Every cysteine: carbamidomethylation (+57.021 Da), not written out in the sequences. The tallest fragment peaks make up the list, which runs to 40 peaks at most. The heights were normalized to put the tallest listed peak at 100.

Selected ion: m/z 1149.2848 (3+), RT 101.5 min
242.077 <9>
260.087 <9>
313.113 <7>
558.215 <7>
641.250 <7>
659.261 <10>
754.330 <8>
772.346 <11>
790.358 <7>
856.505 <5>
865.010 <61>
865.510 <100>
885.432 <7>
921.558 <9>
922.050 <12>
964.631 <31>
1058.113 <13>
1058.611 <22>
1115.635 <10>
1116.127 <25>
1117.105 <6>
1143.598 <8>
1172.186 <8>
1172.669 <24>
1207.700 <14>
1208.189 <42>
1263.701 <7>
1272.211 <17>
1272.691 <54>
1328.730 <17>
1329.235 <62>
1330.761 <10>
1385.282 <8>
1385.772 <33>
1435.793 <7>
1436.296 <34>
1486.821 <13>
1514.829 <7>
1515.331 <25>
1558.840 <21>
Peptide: DGSASGTTLLEALDCILPPTRPTDKPLRLPLQ, 0.90
Chemical formula: C150H253N41O49S; Mass error: +1.1 ppm; Intensity explained: 58%; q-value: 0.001; Source protein: Elongation factor 1-alpha 1 (Eef1a1, P10126); Protein positions: 220-251; Protein's organism: Mus musculus; Termini: one end was not made by the enzyme; Stretches of unproven order: D1-S3, A4-S5, G6-T7, C15-I16, P18-D24, K25-Q32
Explained peaks: {"b3-H2O+": 242.08, "b3+": 260.09, "b4-H2O+": 313.11, "b7-H2O+": 558.22, "b8-H2O+": 659.26, "b9-H2O+": 772.35, "b9+": 790.36, "y15-NH3++": 856.51, "y15++": 865.01, "y15++ isotope": 865.51, "b10-H2O+": 885.43, "y16++": 921.56, "y8+": 964.63, "y18++": 1058.11, "y18++ isotope": 1058.61, "y19++": 1115.64, "y19++ isotope": 1116.13, "p-NH3+++": 1143.60, "y20++": 1172.19, "y21++": 1207.70, "y22-NH3++": 1263.70, "y22++": 1272.21, "y23++": 1328.73, "y24++": 1385.28, "y25++": 1435.79, "y27++": 1514.83, "y27++ isotope": 1515.33}

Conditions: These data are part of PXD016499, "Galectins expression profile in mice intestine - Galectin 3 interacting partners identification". Sample species: Mus musculus. Experimental condition: strain: C57BL/6; material: jejunum enterocytes. Proteins were proteolysed with trypsin. For these spectra the fragmentation method was HCD.